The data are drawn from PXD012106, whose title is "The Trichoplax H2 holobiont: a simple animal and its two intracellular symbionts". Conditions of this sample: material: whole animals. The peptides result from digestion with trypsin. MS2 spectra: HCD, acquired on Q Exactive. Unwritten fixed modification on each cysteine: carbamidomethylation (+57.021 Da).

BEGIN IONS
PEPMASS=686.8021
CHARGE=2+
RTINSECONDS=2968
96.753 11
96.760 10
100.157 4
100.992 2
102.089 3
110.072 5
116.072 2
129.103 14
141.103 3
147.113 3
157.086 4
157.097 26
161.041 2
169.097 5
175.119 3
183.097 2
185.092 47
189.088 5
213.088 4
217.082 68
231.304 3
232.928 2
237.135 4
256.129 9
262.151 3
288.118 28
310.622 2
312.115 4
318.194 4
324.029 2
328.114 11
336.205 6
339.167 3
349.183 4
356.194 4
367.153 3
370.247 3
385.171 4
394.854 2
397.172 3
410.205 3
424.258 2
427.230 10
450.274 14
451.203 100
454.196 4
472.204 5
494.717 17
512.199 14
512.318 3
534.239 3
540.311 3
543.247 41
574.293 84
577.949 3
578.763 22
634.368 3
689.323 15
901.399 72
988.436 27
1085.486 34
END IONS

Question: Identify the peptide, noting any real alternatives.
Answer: TDAPSPDDPQSSR (firm, 99%)

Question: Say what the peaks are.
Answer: 141.103 [int(AP-CO)]; 157.097 [int(PS-CO)]; 169.097 [int(AP)]; 175.119 [y1]; 185.092 [int(PS)]; 189.088 [a2]; 213.088 [int(PD)]; 217.082 [b2]; 256.129 [int(APS)]; 262.151 [y2]; 288.118 [b3]; 328.114 [int(PDD)]; 349.183 [y3]; 385.171 [b4]; 397.172 [int(PSPD)]; 451.203 [y8(2+)]; 454.196 [b5-H2O]; 472.204 [b5]; 494.717 [y9(2+)]; 512.199 [int(PSPDD)]; 534.239 [y10-H2O(2+)]; 543.247 [y10(2+)]; 574.293 [y5]; 578.763 [y11(2+)]; 689.323 [y6]; 901.399 [y8]; 988.436 [y9]; 1085.486 [y10]

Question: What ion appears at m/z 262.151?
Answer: m/z 262.151 is due to y2, that is, the last 2 residues (SR), charge 1+.

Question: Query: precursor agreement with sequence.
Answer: The calculated m/z is 686.8024, so the error is -0.4 ppm.